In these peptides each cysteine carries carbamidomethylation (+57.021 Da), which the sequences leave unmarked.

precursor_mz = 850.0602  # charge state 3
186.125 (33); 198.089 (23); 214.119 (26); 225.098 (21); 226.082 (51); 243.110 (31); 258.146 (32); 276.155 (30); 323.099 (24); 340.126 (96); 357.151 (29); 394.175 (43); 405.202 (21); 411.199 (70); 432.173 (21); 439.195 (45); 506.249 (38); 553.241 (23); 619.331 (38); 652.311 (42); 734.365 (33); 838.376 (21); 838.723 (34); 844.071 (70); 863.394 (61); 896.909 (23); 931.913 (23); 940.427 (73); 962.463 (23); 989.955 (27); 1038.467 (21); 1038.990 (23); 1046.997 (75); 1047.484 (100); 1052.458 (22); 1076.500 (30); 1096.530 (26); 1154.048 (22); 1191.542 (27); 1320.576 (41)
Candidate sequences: {"QNNVNVSTQDKEDNVEDLTEEK": "very strong"}
Chemical formula: C102H166N30O46
Monoisotopic mass: 2547.1572 Da
Precursor mass error: +0.6 ppm
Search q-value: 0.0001
Observed mass: 2547.159 Da
Identified fragments:
276.155 y2
405.202 y3
506.249 y4
619.331 y5
734.365 y6
863.394 y7
962.463 y8
1076.500 y9
1191.542 y10
1320.576 y11
896.909 y15(2+)
940.427 y16(2+)
989.955 y17(2+)
1046.997 y18(2+)
1096.530 y19(2+)
243.110 b2
357.151 b3
258.146 y2-H2O
931.913 y16-NH3(2+)
1038.467 y18-NH3(2+)
225.098 b2-H2O
226.082 b2-NH3
340.126 b3-NH3
439.195 b4-NH3
553.241 b5-NH3
652.311 b6-NH3
844.071 precursor-H2O(3+)
186.125 internal NV-CO
214.119 internal NV
432.173 internal STQD

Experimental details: Experimental condition: organism: Plasmodium falciparum; strain: NF54; extract: streptavidin pull-down of biotinylated proteins; method: nanoLC-MS/MS Orbitrap Exploris 480 DDA positive mode. Protein digestion was performed with trypsin. Fragmentation was done with HCD.